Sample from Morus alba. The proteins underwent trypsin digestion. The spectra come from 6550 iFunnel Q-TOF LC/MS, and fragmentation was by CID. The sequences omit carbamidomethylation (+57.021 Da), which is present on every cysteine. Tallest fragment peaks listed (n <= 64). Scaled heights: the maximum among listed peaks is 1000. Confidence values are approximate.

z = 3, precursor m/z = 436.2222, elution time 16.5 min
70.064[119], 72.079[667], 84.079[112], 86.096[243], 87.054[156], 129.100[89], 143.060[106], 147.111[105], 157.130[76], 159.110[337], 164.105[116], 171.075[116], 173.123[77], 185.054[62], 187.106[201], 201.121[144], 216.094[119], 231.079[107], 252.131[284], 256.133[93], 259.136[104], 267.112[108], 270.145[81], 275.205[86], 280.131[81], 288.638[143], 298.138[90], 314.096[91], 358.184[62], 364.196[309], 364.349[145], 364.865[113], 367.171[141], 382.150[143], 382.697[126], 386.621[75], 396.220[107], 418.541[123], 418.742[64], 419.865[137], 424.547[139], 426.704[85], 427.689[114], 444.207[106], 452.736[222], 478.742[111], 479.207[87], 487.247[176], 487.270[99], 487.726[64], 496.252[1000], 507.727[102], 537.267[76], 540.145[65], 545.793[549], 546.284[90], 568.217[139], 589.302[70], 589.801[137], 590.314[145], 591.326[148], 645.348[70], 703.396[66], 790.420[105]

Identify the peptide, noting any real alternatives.
ESVSKSLADENK
Confidence: 95%
Not ruled out: none

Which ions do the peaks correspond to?
72.079: imm V
84.079: imm K-NH3
86.096: imm L/I
87.054: imm N
129.100: y1-H2O
147.111: y1
288.638: y5^2+
298.138: b3-H2O
364.196: y10^3+
452.736: y8^2+
487.247: y9-H2O^2+
496.252: y9^2+
537.267: y10-NH3^2+
545.793: y10^2+
589.302: y11^2+